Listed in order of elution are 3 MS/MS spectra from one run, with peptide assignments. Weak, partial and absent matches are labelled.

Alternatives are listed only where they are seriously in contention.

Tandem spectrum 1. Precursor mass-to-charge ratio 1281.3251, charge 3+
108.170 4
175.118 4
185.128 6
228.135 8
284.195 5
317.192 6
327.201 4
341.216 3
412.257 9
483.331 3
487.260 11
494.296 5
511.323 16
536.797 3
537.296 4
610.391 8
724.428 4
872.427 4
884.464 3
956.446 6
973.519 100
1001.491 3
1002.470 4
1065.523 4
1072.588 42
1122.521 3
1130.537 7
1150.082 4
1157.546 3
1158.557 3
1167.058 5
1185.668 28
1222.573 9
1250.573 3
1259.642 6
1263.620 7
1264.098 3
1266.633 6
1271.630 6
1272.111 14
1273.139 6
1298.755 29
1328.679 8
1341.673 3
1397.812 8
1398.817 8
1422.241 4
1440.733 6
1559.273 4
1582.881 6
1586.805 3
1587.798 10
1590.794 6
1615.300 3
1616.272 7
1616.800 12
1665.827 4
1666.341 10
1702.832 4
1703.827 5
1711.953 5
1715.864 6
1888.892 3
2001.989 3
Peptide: ALVQVVNC(+57.02)N(+0.98)GERVFDGELQEGQVLIVPQNFAVAAR as its M+1 isotope - 85%
Theoretical neutral mass: 3839.9629 Da; Cleavages seen: 23 of 34; Order taken from the database: A1-L2, N9-R12, G16-E17, P27-V32
Identified fragments: y1 (175.12), b2 (185.13), internal VQ (228.14), b3 (284.20), y3 (317.19), internal VQV (327.20), internal LVQ (341.22), b4 (412.26), a5 (483.33), y9^2 (487.26), b5-17 (494.30), b5 (511.32), y10^2 (536.80), y10^2+i (537.30), b6 (610.39), b7 (724.43), b8 (884.46), y9 (973.52), b18^2 (1001.49), b19^2 (1065.52), y10 (1072.59), b21^2 (1158.56), y11 (1185.67), b22^2 (1222.57), b23-17^2 (1263.62), b23^2 (1272.11), y12 (1298.76), b24^2 (1328.68), b12 (1341.67), y13 (1397.81), y13+i (1398.82), b13 (1440.73), y28^2 (1559.27), y15 (1582.88), b14 (1587.80), y29^2 (1616.27), y30^2 (1665.83), y30^2+i (1666.34), b15 (1702.83), b15+i (1703.83), y16 (1711.95), b17 (1888.89), b18 (2001.99)

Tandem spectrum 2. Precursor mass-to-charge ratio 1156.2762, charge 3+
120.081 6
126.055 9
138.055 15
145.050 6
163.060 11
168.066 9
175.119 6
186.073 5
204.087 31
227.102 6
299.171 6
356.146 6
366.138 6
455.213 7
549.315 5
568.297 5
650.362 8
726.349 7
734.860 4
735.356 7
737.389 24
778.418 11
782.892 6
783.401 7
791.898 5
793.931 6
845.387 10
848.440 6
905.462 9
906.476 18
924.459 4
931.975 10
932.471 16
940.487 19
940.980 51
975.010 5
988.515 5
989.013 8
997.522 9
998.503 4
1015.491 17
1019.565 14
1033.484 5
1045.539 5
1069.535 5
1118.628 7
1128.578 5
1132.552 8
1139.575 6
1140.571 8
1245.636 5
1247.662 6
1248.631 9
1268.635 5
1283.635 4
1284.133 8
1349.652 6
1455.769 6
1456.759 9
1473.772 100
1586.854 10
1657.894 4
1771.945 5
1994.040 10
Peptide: TNDRPSIGN(+0.98)LAGANSLLNALPEEVIQQTFNLR - 50%; or TN(+0.98)DRPSIGNLAGANSLLNALPEEVIQQTFNLR - 40%
These differ only in where the modification sits.
Identified fragments (top candidate): Imm-F (120.08), y1 (175.12), internal PE (227.10), internal LNA (299.17), internal PEE (356.15), internal PEEV (455.21), y4 (549.32), internal PEEVI (568.30), y5 (650.36), b15-18^2 (726.35), b15^2 (735.36), y12^2 (737.39), y6 (778.42), b16-18^2 (782.89), b16-18^2+i (783.40), b16^2 (791.90), y13^2 (793.93), b17^2 (848.44), b18^2 (905.46), y7 (906.48), b19-18^2 (931.98), b19-17^2 (932.47), b19^2 (940.98), b20-18^2 (988.52), b20-17^2 (989.01), b20^2 (997.52), y8 (1019.57), b10 (1069.54), y9 (1118.63), b11 (1140.57), y10 (1247.66), b13 (1268.64), y12-18 (1455.77), y12-17 (1456.76), y12 (1473.77), y13 (1586.85), y14 (1657.89), y15 (1771.95), b20 (1994.04)

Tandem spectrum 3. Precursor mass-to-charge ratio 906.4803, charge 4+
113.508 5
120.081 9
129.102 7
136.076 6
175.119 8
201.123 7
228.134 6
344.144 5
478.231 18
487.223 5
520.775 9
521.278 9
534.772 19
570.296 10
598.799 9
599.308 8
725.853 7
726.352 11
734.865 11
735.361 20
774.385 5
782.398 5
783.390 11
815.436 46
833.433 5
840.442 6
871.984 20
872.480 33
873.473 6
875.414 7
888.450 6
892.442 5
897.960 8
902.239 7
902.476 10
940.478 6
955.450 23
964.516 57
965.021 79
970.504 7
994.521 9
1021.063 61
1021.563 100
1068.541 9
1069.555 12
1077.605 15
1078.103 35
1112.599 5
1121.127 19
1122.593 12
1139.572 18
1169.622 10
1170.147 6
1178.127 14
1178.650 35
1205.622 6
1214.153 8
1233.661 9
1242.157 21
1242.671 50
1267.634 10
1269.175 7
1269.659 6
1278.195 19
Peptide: TNDRPSIGNLAGAN(+0.98)SLLNALPEEVIQQTFNLRR - 80%; or TNDRPSIGNLAGANSLLNALPEEVIQQTFNLRR as its M+1 isotope - 10%
Identified fragments (top candidate): Imm-F (120.08), y1 (175.12), internal SI (201.12), internal NL (228.13), b9^2 (478.23), b4 (487.22), b10^2 (534.77), b11^2 (570.30), b12^2 (598.80), b15-18^2 (726.35), b15^2 (735.36), b16-17^2 (783.39), y13^2 (815.44), y14^2 (871.98), y14^2+i (872.48), precursor-17^4 (902.24), b9 (955.45), y16^2 (964.52), y16^2+i (965.02), y17^2 (1021.06), y17^2+i (1021.56), b10 (1068.54), y18^2 (1077.61), y18^2+i (1078.10), y19-17^2 (1112.60), y19^2 (1121.13), b11 (1139.57), y20-18^2 (1169.62), y20^2 (1178.65), y21-17^2 (1205.62), y21^2 (1214.15), y22-18^2 (1233.66), y22^2 (1242.67), b13 (1267.63), y23-18^2 (1269.18), y23-17^2 (1269.66), y23^2 (1278.20)

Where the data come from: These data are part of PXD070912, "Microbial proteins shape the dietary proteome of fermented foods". Experimental condition: material: tempeh; extract: SDS lysate, S-Trap tryptic peptides. Digestion of the proteins employed trypsin. Tandem mass spectra were obtained on Orbitrap Exploris 480 by means of HCD fragmentation.